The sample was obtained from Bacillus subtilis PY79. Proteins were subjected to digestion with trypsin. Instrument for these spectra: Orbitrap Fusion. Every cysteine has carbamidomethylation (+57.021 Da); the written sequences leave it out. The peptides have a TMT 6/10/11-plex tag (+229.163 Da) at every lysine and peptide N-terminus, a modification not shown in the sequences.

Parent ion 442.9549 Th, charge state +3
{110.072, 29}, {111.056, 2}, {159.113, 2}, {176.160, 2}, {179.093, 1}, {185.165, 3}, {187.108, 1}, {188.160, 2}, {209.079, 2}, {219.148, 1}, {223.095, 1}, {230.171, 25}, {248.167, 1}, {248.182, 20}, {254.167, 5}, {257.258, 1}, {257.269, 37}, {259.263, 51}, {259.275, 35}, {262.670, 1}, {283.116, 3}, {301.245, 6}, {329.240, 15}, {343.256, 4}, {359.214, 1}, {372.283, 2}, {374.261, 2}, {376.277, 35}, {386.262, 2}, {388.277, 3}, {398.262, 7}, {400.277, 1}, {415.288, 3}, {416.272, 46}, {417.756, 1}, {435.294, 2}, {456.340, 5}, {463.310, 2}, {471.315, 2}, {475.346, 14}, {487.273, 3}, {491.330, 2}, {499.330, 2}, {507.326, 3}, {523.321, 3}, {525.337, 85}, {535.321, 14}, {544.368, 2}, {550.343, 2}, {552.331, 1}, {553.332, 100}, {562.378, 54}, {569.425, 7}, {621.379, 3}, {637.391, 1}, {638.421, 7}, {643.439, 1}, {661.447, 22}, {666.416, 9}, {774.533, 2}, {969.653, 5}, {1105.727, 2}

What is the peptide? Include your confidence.
VSHLVSVK (prob. 99%)

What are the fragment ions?
110.072,imm(H)
159.113,int(VS-CO)
187.108,int(VS)
230.171,cleaved tag
301.245,a1
329.240,b1
376.277,y1
388.277,a2
398.262,b2-H2O
416.272,b2
417.756,b6-H2O²⁺
475.346,y2
525.337,a3
535.321,b3-H2O
544.368,y3-H2O
553.332,b3
562.378,y3
638.421,a4
643.439,y4-H2O
661.447,y4
666.416,b4
774.533,y5

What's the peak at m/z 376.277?
The peak at m/z 376.277 is y1: the last residue (K), charge 1+.

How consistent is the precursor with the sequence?
Calculation gives m/z 442.9552, hence an error of -0.6 ppm.

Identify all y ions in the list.
y1, y2, y3, y4 and y5.